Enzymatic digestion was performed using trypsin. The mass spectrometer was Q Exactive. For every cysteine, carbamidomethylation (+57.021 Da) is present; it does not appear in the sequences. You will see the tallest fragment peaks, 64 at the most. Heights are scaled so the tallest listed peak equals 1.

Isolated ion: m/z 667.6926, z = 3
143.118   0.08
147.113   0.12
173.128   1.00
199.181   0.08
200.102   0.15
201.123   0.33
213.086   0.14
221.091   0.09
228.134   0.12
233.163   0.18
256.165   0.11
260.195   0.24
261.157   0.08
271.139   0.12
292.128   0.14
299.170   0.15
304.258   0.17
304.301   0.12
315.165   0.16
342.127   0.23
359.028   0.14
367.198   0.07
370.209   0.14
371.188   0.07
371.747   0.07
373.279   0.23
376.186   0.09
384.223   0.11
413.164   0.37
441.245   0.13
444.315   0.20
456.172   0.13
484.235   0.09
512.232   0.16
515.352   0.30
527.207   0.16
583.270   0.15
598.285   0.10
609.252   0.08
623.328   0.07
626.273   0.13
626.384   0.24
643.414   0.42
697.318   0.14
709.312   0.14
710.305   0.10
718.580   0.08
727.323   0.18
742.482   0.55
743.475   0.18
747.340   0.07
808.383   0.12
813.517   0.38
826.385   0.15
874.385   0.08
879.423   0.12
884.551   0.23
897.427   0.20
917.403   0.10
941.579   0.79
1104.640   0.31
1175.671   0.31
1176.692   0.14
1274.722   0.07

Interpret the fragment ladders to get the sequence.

The neutral mass of the precursor (m/z 667.6926, 3+) is 2000.056 Da.

y series, C-terminal end first, starting from the mass of water plus a proton (19.018):
y1 147.113: +128.095 = K
y2 260.195: +113.082 = L/I
y3 373.279: +113.084 = L/I
y4 444.315: +71.036 = A
y5 515.352: +71.037 = A
y6 643.414: +128.062 = Q
y7 742.482: +99.068 = V
y8 813.517: +71.035 = A
y9 884.551: +71.034 = A
y10 941.579: +57.028 = G
y11 1104.640: +163.061 = Y
y12 1175.671: +71.031 = A
From the end of the y ladder to the whole peptide (MH+): 825.39 = a gap, not read here

b series, read from the N-terminus, starting from a proton (1.007):
b2 201.123: +200.116 = a gap that may be L/I + S, or T + V (this step gives no order)
b3 315.165: +114.042 = N
b(n) 727.323: +412.158 = a gap, not read here
b(n) 826.385: +99.062 = V
b(n) 897.427: +71.042 = A

Partial sequence: {200.116}N{412.158}VAYGAAVQAALLK. L = Leu or Ile.

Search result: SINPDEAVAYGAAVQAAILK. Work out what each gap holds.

- SI: calculated 200.116, observed 200.116
- PDEA: calculated 412.159, observed 412.158
The whole peptide comes to 2000.058 Da, against 2000.056 measured.

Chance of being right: 0.99
Peak identities: 147.113 = y1, 173.128 = a2, 200.102 = QA internal, 201.123 = b2, 213.086 = PD internal, 221.091 = YG internal, 228.134 = IN internal, 256.165 = AAI internal, 260.195 = y2, 271.139 = QAA internal, 292.128 = AYG internal, 299.170 = AVQ internal, 315.165 = b3, 342.127 = PDE internal, 370.209 = AAVQ internal, 371.188 = EAVA internal, 371.747 = y7++, 373.279 = y3, 384.223 = QAAI internal, 413.164 = PDEA internal, 444.315 = y4, 456.172 = NPDE internal, 512.232 = PDEAV internal, 515.352 = y5, 583.270 = PDEAVA internal, 626.384 = y6-NH3, 643.414 = y6, 709.312 = b7-H2O, 710.305 = b7-NH3, 727.323 = b7, 742.482 = y7, 808.383 = b8-H2O, 813.517 = y8, 826.385 = b8, 879.423 = b9-H2O, 884.551 = y9, 897.427 = b9, 941.579 = y10, 1104.640 = y11, 1175.671 = y12